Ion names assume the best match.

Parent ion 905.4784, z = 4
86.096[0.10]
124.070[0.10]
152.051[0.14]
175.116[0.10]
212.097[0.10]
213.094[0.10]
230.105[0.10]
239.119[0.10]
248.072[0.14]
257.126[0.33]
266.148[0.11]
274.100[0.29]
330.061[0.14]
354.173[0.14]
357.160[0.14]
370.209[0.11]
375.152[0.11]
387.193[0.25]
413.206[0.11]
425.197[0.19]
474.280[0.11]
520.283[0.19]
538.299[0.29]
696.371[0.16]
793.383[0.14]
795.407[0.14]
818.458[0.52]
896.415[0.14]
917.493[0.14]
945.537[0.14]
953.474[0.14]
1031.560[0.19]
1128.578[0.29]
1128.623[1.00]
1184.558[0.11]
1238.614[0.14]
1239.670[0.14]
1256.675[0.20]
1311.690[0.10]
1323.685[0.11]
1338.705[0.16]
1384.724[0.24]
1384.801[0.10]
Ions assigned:
ion	m/z
y10+	1128.623
y7+	818.458
int(QQ)	257.126
b3+	274.100
int(PAIQQ)	538.299
b4+	387.193
y12+	1384.724
y11+	1256.675
y9+	1031.560
y11-NH3+	1239.670
b13+	1238.614
int(IQQ)	370.209
int(PAP)	266.148
y3+	474.280
immonium L/I	86.096
y1+	175.116
Top hit: SADIQTPAPAANTSISATQQPAIQQPNVSGTVWIR 0.90
Mods: none | Chemical formula: C156H252N46O53 | Explained intensity: 53% | Organism: Escherichia coli | Precursor neutral mass: 3617.884 Da

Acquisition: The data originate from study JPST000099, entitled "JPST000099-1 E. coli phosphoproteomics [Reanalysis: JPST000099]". The specimen is from Escherichia coli. Sample conditions: extract: phosphopeptide enrichment. The sample was digested using trypsin. Instrument: TripleTOF 5600.